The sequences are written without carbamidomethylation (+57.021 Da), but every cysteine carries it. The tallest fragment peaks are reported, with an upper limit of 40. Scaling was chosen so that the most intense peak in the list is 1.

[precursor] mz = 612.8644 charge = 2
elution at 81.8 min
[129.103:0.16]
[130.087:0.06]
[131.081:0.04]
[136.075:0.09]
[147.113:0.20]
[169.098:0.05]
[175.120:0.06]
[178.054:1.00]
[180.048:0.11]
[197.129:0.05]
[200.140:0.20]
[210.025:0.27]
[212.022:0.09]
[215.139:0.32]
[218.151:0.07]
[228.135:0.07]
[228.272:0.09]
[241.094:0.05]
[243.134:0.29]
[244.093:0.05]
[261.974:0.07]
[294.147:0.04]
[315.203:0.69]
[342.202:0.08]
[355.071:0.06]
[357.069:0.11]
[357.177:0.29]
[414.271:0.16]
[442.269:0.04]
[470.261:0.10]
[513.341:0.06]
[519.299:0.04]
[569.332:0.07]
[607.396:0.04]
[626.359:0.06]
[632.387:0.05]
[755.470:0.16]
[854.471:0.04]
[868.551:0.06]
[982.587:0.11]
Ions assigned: 129.10 (y1-H2O), 130.09 (y1-NH3), 147.11 (y1), 169.10 (PA internal), 197.13 (VP internal), 200.14 (y2-H2O), 215.14 (a2), 218.15 (y2), 228.14 (NI internal), 243.13 (b2), 244.09 (EN internal), 315.20 (y3), 342.20 (ELV internal), 357.18 (b3), 414.27 (y4), 442.27 (a4), 470.26 (b4), 513.34 (y5), 755.47 (y7), 868.55 (y8), 982.59 (y9)
Proposed peptides: {"LENIELVVPAK": "near certain"}
Formula: C56H97N13O17 | Calculated monoisotopic mass: 1223.7125 Da | Share of listed intensity explained: 58% | Bond coverage: 8 of 10 | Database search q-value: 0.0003 | Residues whose order the peaks leave open: L1-E2, E5-L6

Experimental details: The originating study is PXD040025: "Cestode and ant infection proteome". The sample under study is from Temnothorax nylanderi. The study asks how the cestode Anomotaenia brevis changes its ant intermediate host Temnothorax nylanderi, which lives longer and changes behaviour and colour when infected. Haemolymph proteomes of infected ants and uninfected ants were compared to find parasite-secreted proteins and shifts in host proteins. The protease here was trypsin. The instrument was Q Exactive HF, and the fragmentation method was HCD.